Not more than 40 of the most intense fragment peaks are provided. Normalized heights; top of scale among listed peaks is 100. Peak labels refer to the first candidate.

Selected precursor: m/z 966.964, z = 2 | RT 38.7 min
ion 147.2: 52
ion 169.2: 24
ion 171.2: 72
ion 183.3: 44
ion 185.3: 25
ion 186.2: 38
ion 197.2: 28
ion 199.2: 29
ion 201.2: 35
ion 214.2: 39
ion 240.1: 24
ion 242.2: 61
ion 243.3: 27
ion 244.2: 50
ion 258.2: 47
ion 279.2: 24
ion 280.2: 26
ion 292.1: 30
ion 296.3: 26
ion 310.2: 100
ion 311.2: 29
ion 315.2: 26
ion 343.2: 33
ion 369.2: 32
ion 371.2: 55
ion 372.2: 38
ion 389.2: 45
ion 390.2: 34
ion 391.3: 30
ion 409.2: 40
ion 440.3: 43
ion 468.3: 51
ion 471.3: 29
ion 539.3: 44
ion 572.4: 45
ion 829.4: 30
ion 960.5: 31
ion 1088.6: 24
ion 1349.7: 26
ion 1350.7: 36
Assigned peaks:
* 310.2 = y2
* 171.2 = b2
* 242.2 = b3
* 371.2 = b4
* 147.2 = y1
* 468.3 = b5-NH3
* 572.4 = y4
* 409.2 = y3
* 214.2 = a3
* 343.2 = a4
* 960.5 = y7
* 829.4 = y6
* 292.1 = y2-H2O
* 1349.7 = y10
* 1088.6 = y8
Call: LGAENVNFQMEQYVYK
Reliability: 0.99
Chemical formula: C87H129N21O27S
Matched intensity: 45%
Bond coverage: 11 of 15
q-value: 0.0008
Termini: one end was not made by the enzyme
Stretches of unproven order: L1-G2, N5-V6, N7-F8, E11-Q12

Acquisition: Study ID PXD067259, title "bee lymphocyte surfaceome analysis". Species of origin: Apis mellifera. Hemolymph hemocytes pelleted, washed with EDTA-DPBS or EDTA-ABC, cell-surface shaving with trypsin 1 h at 37°C, supernatant further digested 16 h, Omix tip cleanup; nano LC (uPAC column) on Orbitrap Exploris 240, 60 min DDA shotgun. Cleavage enzyme: trypsin. Instrument: Orbitrap Exploris 240, HCD. Low-resolution MS/MS; allow 0.5 m/z on fragment masses.